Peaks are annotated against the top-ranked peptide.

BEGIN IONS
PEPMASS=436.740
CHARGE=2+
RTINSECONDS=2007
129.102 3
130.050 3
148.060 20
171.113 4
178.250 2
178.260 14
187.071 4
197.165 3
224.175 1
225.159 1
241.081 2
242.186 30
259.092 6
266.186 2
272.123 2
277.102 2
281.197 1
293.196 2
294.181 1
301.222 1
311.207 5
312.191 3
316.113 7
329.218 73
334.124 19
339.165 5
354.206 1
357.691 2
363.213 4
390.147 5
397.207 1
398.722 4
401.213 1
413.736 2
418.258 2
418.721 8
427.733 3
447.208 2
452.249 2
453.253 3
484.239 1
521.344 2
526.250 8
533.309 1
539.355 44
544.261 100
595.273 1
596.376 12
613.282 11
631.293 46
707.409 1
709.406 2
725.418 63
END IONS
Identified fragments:
- y1-H2O, 130.050
- y1, 148.060
- LG internal, 171.113
- GE internal, 187.071
- b2-H2O, 224.175
- b2-NH3, 225.159
- b2, 242.186
- y2-H2O, 259.092
- y2, 277.102
- a3, 301.222
- b3-H2O, 311.207
- b3-NH3, 312.191
- y3-H2O, 316.113
- b3, 329.218
- y3, 334.124
- b7-H2O^2, 354.206
- b7^2, 363.213
- PLGE internal, 397.207
- precursor-H2O^2, 427.733
- y4, 447.208
- b5-H2O, 521.344
- y5-H2O, 526.250
- b5, 539.355
- y5, 544.261
- b6, 596.376
- y6-H2O, 613.282
- y6, 631.293
- b7-H2O, 707.409
- b7, 725.418
Candidates, best first:
* KLSPLGEE: secure
Modifications: none | Chemical formula: C38H65N9O14 | Intensity explained: 87%

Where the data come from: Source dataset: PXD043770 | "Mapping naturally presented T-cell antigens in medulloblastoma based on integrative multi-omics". The sample is from Homo sapiens. Sample details: material: brain tumor tissue; clinical group: medulloblastoma; extract: HLA class I immunoprecipitation (W6/32). Proteolytic digestion was not part of the sample preparation. MS instrument: Orbitrap Fusion Lumos | fragmentation: CID.